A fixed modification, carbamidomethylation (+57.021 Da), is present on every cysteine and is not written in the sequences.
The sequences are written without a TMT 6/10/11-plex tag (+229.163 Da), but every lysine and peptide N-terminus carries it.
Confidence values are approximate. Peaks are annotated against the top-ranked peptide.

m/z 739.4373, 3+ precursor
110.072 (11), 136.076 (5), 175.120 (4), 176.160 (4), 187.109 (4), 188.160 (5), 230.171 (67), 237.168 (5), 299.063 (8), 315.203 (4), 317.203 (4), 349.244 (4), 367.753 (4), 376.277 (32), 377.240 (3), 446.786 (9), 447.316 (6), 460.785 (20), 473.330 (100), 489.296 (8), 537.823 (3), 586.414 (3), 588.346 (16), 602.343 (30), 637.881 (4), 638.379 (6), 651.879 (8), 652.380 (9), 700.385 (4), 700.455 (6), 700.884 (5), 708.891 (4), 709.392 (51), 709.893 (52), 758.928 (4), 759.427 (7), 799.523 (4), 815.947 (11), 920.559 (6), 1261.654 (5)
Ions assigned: y1 +K 376.277 | y2 +P 473.330 | y2(2+) 237.168 | y3 +L 586.414 | y4 +N 700.455 | y5 +V 799.523 | b1 +F 377.240 | b2(2+) +K 367.753 | b4 +GE 920.559 | b4(2+) 460.785 | b5(2+) +G 489.296 | b6(2+) +P 537.823 | b7(2+) +E 602.343 | b8(2+) +V 651.879 | b9(2+) +D 709.392 | b10(2+) +V 758.928 | b11(2+) +N 815.947 | b9-H2O(2+) 700.385 | b9-NH3(2+) 700.884 | a1 349.244 | intact tag 230.171 | b8(2+) 13C 652.380 | b9(2+) 13C 709.893
Interpretation: FKGEGPEVDVNLPK
Match probability: 99%
PTMs: only the fixed ones
Chemical formula: C93[13C]12H169N20[15N]3O28
Calculated monoisotopic mass: 2215.2821 Da
Precursor error: +3.6 ppm
Source protein: AHNAK nucleoprotein (Ahnak, E9Q616)
Species: Mus musculus
Measured neutral mass: 2215.290 Da

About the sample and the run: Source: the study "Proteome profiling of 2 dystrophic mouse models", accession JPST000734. Sampled organism(s): Mus musculus. Sample details: strain: C57BL/6 background; material: tibialis anterior muscle; health: mixed: healthy and Duchenne muscular dystrophy models; time: 80 weeks of age; multiplexed genotypes: wild type, mdx, mdx52 (3 mice each); fraction: IEF fraction 66. The protease used was trypsin. The peptide ions were fragmented by HCD; the mass spectrometer was Q Exactive.